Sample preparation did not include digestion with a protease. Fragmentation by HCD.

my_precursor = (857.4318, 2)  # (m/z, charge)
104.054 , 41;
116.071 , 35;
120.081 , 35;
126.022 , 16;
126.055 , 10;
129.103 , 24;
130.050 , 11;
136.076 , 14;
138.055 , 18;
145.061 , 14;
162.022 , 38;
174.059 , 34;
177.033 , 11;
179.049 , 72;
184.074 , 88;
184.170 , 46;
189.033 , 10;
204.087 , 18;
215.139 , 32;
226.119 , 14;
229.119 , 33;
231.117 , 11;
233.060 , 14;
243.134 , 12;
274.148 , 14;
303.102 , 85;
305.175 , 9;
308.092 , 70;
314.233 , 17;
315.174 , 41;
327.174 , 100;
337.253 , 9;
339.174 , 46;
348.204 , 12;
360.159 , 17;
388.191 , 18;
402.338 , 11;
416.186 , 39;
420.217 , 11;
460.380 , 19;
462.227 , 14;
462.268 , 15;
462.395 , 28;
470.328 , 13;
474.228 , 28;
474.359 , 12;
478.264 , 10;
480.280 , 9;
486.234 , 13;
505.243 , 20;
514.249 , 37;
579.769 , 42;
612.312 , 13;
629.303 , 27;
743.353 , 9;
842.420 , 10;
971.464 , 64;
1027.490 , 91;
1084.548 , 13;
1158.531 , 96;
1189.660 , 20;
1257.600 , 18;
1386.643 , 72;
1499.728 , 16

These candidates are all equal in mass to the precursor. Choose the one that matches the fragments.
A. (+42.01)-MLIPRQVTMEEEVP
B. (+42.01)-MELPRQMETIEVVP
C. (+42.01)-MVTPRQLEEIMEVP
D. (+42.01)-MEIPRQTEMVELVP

The answer is D, (+42.01)-MEIPRQTEMVELVP.

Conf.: 99%
Fragment ions:
m/z 104.054: M immonium
m/z 116.071: y1
m/z 174.059: b1
m/z 215.139: y2
m/z 303.102: b2
m/z 360.159: internal EMV
m/z 388.191: a3
m/z 416.186: b3
m/z 505.243: b8-H2O 2+
m/z 514.249: b8 2+
m/z 579.769: b9 2+
m/z 612.312: internal PRQTE
m/z 629.303: b10 2+
m/z 743.353: internal PRQTEM
m/z 1027.490: b8
m/z 1158.531: b9
m/z 1257.600: b10
m/z 1386.643: b11
m/z 1499.728: b12